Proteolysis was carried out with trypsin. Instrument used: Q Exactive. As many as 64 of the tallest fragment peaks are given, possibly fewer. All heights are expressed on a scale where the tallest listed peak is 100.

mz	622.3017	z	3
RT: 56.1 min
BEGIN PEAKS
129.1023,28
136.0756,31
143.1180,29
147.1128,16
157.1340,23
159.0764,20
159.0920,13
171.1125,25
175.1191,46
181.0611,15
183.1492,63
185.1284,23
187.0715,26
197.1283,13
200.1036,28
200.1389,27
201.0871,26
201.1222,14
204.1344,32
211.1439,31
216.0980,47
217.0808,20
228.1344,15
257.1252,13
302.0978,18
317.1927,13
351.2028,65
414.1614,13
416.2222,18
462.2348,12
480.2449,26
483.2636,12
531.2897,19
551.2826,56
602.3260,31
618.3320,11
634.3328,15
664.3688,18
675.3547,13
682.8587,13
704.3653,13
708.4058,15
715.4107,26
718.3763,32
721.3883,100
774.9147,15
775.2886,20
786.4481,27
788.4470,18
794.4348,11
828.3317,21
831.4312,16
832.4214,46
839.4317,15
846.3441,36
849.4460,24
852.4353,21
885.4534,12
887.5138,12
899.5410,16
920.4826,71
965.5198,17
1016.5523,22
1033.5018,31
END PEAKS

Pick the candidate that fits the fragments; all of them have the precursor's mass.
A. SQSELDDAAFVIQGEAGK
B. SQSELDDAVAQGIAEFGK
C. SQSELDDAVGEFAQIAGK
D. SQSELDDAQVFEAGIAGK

B; SQSELDDAVAQGIAEFGK.

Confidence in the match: 99%
Marked peaks:
  721.3883 y7
  920.4826 y9
  351.2028 y3
  551.2826 y5
  216.0980 b2
  832.4214 y8-NH3
  846.3441 b8
  204.1344 y2
  129.1023 y1-H2O
  480.2449 y4
  849.4460 y8
  828.3317 b8-H2O
  302.0978 internal-DDA
  416.2222 y8-H2O(2+)
  664.3688 y6
  831.4312 y8-H2O
  147.1128 y1
  414.1614 b4-H2O
  704.3653 y7-NH3
  257.1252 internal-AQG
  462.2348 y4-H2O
Apparently also in the isolation window: RGPGLEQNLLALAVDAAR, charge 3, m/z 622.02; its peaks: y1 175.1191, y3 317.1927, y5 531.2897, y6 602.3260, y7 715.4107, y8 786.4481, b8 852.4353, b9 965.5198